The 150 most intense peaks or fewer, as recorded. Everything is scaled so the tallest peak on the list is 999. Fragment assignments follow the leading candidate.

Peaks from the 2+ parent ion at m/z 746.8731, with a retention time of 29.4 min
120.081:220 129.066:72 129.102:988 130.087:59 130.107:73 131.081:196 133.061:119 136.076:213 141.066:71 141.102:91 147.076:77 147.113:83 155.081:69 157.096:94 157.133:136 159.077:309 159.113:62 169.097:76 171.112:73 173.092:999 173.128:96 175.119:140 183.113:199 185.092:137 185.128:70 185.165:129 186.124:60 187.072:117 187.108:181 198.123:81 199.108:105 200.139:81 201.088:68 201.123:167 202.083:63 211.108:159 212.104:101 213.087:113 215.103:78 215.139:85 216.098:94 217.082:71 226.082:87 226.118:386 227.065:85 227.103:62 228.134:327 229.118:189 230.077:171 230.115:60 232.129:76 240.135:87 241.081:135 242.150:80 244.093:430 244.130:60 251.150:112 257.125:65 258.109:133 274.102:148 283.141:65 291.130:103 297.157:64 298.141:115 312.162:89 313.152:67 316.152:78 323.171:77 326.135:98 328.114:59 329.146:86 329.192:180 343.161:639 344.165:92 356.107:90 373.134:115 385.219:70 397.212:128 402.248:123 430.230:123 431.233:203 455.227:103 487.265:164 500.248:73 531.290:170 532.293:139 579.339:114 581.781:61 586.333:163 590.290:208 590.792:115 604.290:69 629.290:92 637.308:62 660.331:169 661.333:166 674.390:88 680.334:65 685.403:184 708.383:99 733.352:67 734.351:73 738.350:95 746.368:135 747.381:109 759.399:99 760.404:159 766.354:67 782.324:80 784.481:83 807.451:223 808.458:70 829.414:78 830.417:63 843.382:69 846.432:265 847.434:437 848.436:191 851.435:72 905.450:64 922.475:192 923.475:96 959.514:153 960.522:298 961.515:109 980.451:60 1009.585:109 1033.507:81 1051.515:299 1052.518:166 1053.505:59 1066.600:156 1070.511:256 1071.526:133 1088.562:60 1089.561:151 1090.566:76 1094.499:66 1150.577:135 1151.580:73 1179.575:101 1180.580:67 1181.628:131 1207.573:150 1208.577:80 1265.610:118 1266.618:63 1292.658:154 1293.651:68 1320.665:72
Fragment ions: 173.092 y2, 579.339 y5, 708.383 y6, 807.451 y7, 922.475 y8, 1051.515 y9, 1150.577 y10, 1265.610 y11, 228.134 b2, 343.161 b3, 1070.511 b9, 1207.573 b10, 604.290 b10(2+), 1320.665 b11, 155.081 y2-18, 905.450 y8-17, 1033.507 y9-18, 211.108 b2-17, 326.135 b3-17, 200.139 a2, 1179.575 a10, 1292.658 a11, 738.350 parent-17(2+), 329.146 NDV internal, 385.219 VER internal, 500.248 DVER internal, 344.165 b3 isotope, 808.458 y7 isotope, 923.475 y8 isotope, 1052.518 y9 isotope, 1151.580 y10 isotope, 1180.580 a10 isotope, 1208.577 b10 isotope, 1266.618 y11 isotope, 1293.651 a11 isotope
Peptide call: LNDVEDVERHLPG
Confidence in the match: secure
Modified residues: none
Chemical formula: C63H101N19O23
Mass error: -0.1 ppm
Bond coverage: 10 of 12
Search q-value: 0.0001
Termini: one end was not made by the enzyme

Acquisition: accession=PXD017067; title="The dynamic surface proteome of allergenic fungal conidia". Sample details: organism: Alternaria alternata; material: resting conidia. Peptides were produced with trypsin as the protease. Tandem mass spectra were obtained on Q Exactive.